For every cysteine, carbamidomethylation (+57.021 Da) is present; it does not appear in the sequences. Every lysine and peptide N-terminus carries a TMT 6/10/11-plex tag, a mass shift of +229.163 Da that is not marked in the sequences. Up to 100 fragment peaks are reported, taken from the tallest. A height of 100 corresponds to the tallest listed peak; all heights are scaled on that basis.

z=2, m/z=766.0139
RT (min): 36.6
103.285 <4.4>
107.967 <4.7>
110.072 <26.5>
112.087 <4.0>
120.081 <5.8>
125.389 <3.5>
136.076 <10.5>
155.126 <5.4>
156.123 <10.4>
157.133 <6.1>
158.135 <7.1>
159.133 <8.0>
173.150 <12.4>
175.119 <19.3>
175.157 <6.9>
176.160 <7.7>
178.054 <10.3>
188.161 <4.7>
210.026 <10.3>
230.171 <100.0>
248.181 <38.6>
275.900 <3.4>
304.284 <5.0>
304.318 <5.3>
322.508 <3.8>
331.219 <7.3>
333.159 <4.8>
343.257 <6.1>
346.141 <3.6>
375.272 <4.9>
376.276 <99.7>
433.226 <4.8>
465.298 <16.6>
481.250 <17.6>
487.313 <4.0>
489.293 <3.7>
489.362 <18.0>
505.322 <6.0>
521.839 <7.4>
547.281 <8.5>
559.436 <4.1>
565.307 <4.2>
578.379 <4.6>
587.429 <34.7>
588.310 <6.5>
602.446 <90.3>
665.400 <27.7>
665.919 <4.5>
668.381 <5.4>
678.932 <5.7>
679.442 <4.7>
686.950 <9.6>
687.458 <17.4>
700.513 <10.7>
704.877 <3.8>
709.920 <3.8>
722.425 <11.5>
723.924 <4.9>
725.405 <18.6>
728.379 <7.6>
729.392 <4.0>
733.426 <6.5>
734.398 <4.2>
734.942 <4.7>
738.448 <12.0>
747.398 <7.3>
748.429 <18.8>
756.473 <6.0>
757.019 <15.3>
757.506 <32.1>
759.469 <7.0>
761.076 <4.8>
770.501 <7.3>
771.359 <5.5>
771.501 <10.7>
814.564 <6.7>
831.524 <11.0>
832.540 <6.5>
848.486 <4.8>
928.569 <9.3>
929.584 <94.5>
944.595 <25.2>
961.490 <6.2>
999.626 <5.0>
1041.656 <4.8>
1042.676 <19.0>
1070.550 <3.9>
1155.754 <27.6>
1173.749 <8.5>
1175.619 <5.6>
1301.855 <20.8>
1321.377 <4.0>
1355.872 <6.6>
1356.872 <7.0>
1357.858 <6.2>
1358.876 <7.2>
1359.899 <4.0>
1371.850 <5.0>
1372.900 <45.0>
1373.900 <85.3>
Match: KLNDLIK, confident, 98%
PTMs: only the fixed ones; Molecular formula: C62[13C]12H130N13[15N]3O17; Calculated monoisotopic mass: 1530.0113 Da; Error: +1.2 ppm; Matched intensity: 44%; Bonds covered: 6 of 6; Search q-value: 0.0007; Residues whose order the peaks leave open: none
Peak annotations: cleaved tag = 230.171 | y1 = 376.276 | b4^2+ = 465.298 | y2 = 489.362 | b5^2+ = 521.839 | a1 = 559.436 | b6^2+ = 578.379 | b1 = 587.429 | y3 = 602.446 | b2 = 700.513 | p-18^2+ = 757.019 | p-17^2+ = 757.506 | b3 = 814.564 | y5 = 831.524 | b4 = 929.584 | y6 = 944.595 | b5 = 1042.676 | b6 = 1155.754

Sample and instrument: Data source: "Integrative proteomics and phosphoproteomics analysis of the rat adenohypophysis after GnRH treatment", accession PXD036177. Sample from Rattus norvegicus. Recorded for this sample: material: adenohypophysis; multiplexed conditions: negative control and GnRH (gonadorelin) treated. Digestion: trypsin. Spectra from Q Exactive HF, fragmentation method HCD.